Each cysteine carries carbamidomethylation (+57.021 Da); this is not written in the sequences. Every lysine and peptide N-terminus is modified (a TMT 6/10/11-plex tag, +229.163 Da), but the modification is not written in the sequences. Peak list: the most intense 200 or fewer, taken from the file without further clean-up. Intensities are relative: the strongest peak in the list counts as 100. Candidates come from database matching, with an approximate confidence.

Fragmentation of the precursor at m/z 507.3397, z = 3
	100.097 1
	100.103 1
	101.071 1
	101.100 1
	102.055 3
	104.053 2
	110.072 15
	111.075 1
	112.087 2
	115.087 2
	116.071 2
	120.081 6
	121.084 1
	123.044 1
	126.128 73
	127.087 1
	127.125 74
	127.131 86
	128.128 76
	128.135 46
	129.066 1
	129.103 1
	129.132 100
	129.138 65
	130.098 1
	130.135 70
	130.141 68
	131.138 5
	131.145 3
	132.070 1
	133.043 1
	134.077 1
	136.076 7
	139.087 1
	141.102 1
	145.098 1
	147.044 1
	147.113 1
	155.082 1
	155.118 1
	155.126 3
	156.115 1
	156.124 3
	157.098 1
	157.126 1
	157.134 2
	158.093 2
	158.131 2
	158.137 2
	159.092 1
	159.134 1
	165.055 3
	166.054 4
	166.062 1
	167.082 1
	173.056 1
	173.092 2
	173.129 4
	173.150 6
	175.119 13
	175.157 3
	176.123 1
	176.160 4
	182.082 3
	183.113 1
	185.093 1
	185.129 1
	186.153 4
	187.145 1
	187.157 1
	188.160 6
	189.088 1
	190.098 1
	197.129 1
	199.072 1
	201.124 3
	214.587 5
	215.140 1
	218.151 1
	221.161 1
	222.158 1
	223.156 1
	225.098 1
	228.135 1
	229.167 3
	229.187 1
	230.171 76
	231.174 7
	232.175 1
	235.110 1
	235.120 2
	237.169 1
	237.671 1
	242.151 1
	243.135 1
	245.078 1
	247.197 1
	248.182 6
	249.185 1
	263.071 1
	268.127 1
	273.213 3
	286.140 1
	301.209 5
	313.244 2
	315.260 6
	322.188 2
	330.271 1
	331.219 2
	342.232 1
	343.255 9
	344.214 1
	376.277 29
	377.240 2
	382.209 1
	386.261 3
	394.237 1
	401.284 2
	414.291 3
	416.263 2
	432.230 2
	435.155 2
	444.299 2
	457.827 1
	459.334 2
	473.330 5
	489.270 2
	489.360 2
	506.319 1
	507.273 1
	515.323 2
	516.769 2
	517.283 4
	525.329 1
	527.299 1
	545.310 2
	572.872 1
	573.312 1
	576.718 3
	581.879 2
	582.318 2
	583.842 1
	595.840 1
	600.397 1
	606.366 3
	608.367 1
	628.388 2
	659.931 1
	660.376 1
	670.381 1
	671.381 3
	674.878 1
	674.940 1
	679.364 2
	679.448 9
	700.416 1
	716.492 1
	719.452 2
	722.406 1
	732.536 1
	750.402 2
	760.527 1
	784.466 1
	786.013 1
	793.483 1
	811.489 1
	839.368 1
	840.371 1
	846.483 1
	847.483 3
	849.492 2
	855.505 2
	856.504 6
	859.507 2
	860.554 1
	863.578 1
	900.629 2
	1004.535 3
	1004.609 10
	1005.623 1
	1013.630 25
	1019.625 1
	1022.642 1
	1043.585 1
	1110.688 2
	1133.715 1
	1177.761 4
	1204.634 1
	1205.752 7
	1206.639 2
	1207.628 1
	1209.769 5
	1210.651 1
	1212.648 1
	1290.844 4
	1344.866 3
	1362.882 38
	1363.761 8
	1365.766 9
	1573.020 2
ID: LTKLTEK
Reliability: probable
Alternative assignments: none close
PTMs: only the fixed ones
Elemental formula: C61[13C]12H129N12[15N]3O18
Calculated mass: 1518.9954 Da
Precursor mass error: +1.3 ppm
Bonds covered: 5 of 6
Source protein: Adenosylhomocysteinase (AHCY, P23526)
Taxon: Homo sapiens
Neutral mass: 1518.997 Da
Order not shown by the fragments: T5-E6
Peak annotations: 129.132 reporter; 127.131 reporter; 230.171 tag ion; 128.128 reporter; 127.125 reporter; 126.128 reporter; 130.135 reporter; 130.141 reporter; 129.138 reporter; 128.135 reporter; 376.277 y1; 343.255 b1; 231.174 tag ion isotope; 315.260 a1; 131.138 reporter; 1177.761 y6; 131.145 reporter; 102.055 imm E; 606.366 y3; 401.284 b3^2; 719.452 y4; 444.299 b2; 572.872 b6^2; 457.827 b4^2; 232.175 tag ion 2nd isotope

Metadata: The sample was taken from Homo sapiens. Recorded for this sample: strain: iPSC line with NKX2-1 GFP and SFTPC tdTomato reporters; material: iPSC-derived alveolar epithelial type 2 cells; genotype: doxycycline-inducible KRAS G12D in AAVS1; extract: whole proteome; tmt mix: doxycycline vs vehicle. Digestion was done with trypsin. The instrument in this experiment was Q Exactive HF-X. Charge deconvolution was applied to those fragments whose charge was readable.